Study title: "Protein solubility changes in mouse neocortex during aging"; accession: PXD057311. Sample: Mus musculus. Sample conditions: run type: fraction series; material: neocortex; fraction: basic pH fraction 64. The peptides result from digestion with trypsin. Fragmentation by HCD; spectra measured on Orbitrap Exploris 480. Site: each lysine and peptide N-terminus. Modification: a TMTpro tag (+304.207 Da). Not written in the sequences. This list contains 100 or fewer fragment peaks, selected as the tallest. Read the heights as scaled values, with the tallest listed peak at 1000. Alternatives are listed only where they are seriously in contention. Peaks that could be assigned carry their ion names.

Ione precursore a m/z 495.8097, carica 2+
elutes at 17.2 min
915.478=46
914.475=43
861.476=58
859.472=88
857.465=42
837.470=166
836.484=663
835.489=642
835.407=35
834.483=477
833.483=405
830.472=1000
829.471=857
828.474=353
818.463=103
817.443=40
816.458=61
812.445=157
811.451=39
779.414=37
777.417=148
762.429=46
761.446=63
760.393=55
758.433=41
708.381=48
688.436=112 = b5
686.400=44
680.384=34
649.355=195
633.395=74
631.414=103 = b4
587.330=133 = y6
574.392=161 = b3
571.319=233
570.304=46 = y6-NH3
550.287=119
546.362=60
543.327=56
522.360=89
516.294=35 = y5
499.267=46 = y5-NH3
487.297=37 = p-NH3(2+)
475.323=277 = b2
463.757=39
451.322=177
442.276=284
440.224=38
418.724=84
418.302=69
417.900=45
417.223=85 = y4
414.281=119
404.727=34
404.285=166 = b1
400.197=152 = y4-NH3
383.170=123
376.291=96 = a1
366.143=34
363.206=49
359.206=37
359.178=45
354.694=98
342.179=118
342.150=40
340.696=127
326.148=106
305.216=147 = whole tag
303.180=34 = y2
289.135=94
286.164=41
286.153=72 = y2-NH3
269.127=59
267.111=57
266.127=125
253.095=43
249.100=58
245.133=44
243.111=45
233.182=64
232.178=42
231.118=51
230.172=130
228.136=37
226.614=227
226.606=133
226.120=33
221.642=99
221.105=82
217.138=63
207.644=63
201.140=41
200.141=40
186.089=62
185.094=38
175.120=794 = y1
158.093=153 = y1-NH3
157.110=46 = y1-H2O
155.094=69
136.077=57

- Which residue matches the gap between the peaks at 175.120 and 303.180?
  It works out to 128.060, which fits glutamine (Q) (residue mass 128.059).

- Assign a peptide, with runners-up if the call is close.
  {"VAVGGQR": "secure, 99%"}
Likely also present: HEHQVMLMR, charge 3, m/z 495.60; its peaks: y4 550.29, b2 571.32, y5 649.36, b3 708.38, y6 777.42, y7 914.48